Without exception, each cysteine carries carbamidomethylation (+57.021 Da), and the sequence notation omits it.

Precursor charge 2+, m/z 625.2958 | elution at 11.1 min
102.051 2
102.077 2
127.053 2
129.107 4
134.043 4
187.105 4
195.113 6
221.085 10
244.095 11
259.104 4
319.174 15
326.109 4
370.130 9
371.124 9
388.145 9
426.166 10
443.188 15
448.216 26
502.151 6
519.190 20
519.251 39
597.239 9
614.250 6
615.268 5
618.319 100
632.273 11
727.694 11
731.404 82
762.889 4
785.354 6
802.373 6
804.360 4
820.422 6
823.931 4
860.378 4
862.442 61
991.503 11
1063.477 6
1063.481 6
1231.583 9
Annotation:
* 319.174 = y3
* 448.216 = y4
* 519.251 = y5
* 618.319 = y6
* 731.404 = y7
* 862.442 = y8
* 991.503 = y9
* 259.104 = b3
* 388.145 = b4
* 519.190 = b5
* 632.273 = b6
* 802.373 = b8
* 370.130 = b4-H2O
* 371.124 = b4-NH3
* 502.151 = b5-NH3
* 614.250 = b6-H2O
* 785.354 = b8-NH3
* 244.095 = int NE
Best candidate: GSNEMIVAEGSR - high, 99%
Mods: none | Elemental formula: C49H84N16O20S | Error: +0.2 ppm | Intensity explained: 76% | Bonds covered: 7 of 11 | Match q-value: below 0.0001 | Precursor neutral mass: 1248.577 Da | Order taken from the database: G1-N3, G10-R12

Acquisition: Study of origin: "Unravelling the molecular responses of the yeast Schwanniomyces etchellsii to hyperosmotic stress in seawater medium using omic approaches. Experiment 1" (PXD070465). Sample conditions: organism: Schwanniomyces etchellsii; strain: CECT 11406; material: yeast cells. The peptides result from digestion with trypsin. Data acquired on TripleTOF 6600+.